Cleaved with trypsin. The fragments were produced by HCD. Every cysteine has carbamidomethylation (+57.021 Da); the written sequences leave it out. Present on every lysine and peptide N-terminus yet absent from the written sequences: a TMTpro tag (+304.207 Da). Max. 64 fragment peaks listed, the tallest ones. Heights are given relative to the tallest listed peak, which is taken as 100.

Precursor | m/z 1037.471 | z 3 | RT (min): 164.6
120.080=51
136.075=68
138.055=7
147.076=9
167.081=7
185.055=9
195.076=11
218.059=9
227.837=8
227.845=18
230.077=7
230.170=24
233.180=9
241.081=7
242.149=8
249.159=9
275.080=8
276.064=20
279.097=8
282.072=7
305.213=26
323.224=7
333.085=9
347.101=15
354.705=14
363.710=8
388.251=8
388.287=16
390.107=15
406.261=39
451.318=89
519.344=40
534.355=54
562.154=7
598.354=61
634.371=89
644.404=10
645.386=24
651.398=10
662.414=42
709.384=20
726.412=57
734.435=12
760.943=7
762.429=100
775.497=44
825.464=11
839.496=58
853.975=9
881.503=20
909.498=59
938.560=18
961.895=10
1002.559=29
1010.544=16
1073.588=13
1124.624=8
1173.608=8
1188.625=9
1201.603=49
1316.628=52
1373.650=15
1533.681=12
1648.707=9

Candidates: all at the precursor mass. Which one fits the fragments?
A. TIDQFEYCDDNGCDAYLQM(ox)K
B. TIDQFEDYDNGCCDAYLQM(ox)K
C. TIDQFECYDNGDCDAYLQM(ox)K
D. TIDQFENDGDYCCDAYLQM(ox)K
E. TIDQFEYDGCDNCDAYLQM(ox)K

E
Counting the matched b and y ions gives 14 for A, 14 for B, 13 for C, 13 for D and 18 for E.

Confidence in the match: firm, 99%
Peak assignments: 120.080: imm. F, 136.075: imm. Y, 218.059: int(GC), 230.077: int(DN), 242.149: int(LQ), 275.080: int(NC), 276.064: int(CD), 279.097: int(YD), 305.213: cleaved tag, 333.085: int(DGC), 347.101: int(CDA), 363.710: y3^2, 390.107: int(CDN), 406.261: b1, 451.318: y1, 519.344: b2, 534.355: y2-CH4SO, 598.354: y2, 634.371: b3, 662.414: y3-CH4SO, 709.384: y3-NH3, 726.412: y3, 734.435: a4, 762.429: b4, 775.497: y4-CH4SO, 839.496: y4, 881.503: a5, 909.498: b5, 938.560: y5-CH4SO, 1002.559: y5, 1073.588: y6, 1124.624: y7-CH4SO, 1173.608: a7, 1188.625: y7, 1201.603: b7, 1316.628: b8, 1373.650: b9, 1533.681: b10, 1648.707: b11